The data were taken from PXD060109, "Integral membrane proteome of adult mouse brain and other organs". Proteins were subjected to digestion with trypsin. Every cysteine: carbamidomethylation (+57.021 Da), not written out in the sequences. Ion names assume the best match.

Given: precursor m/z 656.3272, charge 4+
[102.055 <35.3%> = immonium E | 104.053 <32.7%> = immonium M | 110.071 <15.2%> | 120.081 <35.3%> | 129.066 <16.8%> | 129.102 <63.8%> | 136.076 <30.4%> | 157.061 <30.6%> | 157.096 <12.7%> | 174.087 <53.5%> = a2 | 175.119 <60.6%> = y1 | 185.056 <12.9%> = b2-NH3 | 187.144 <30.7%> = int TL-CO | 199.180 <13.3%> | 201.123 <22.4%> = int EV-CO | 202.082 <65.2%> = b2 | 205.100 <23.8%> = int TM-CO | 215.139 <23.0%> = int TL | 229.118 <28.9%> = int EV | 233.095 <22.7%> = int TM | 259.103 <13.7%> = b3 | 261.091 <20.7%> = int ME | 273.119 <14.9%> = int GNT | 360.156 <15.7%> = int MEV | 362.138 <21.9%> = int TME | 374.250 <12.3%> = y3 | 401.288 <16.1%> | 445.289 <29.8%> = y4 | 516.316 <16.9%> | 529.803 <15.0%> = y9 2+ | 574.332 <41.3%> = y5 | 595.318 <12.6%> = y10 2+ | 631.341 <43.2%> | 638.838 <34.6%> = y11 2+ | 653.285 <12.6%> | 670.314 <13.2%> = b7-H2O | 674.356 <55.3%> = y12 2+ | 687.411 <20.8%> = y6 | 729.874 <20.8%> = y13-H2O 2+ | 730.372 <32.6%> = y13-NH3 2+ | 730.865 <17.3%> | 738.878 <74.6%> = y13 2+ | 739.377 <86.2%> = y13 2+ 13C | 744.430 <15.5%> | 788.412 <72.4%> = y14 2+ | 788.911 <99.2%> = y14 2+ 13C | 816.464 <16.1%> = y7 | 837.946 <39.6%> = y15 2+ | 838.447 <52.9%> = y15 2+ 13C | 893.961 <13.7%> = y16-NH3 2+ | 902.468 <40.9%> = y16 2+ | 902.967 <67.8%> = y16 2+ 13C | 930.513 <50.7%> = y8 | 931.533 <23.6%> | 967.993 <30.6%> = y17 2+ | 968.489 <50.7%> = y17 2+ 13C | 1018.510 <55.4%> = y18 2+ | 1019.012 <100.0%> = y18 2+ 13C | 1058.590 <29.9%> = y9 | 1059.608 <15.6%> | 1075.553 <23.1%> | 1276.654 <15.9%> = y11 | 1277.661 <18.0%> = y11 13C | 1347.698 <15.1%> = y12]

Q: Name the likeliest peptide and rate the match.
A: NSGNTLTMEVVEASMKNELEAAKR
Reliability: 0.99